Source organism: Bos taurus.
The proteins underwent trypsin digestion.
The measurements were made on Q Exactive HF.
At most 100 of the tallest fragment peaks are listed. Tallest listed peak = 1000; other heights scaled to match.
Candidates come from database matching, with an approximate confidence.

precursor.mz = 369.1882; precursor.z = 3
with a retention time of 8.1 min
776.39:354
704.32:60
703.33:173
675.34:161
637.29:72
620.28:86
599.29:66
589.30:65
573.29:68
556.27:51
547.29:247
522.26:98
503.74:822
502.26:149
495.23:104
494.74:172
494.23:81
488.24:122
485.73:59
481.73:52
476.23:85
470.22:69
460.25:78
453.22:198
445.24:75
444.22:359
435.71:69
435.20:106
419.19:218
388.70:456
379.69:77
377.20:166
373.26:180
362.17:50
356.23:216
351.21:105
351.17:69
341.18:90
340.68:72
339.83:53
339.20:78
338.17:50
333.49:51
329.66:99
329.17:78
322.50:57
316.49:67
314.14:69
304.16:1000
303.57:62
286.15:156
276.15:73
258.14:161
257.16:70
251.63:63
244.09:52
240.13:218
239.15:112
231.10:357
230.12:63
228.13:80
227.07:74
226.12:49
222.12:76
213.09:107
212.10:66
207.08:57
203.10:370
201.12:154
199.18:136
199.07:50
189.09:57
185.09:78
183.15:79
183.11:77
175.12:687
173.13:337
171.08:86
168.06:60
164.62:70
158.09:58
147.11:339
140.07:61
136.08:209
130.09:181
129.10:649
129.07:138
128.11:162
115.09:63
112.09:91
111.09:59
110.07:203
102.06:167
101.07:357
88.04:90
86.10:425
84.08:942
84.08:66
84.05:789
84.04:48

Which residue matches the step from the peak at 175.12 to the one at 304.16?
Here the gap is 129.04, a match for glutamate (E) with its residue mass of 129.04.

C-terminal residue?
That is arginine (R).

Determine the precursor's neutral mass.
1104.543 Da, which is the difference m/z − 1.00728 multiplied by 3.

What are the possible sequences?
VTETQKN[Deamidated]ER [firm, 99%]

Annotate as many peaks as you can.
304.16,y2+
84.08,immonium K-NH3
503.74,y8++
84.05,immonium E-H2O
175.12,y1+
388.70,y6++
444.22,y7-H2O++
101.07,immonium Q
776.39,y6+
173.13,a2+
547.29,y4+
419.19,y3+
453.22,y7++
494.74,y8-H2O++
102.06,immonium E
675.34,y5+
201.12,b2+
495.23,y8-NH3++
329.66,y5-NH3++
112.09,immonium R-NH3
329.17,y5-H2O++
183.11,b2-H2O+
379.69,y6-H2O++
158.09,y1-NH3+

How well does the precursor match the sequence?
Compared with the calculated m/z (369.1876), the error amounts to +1.5 ppm.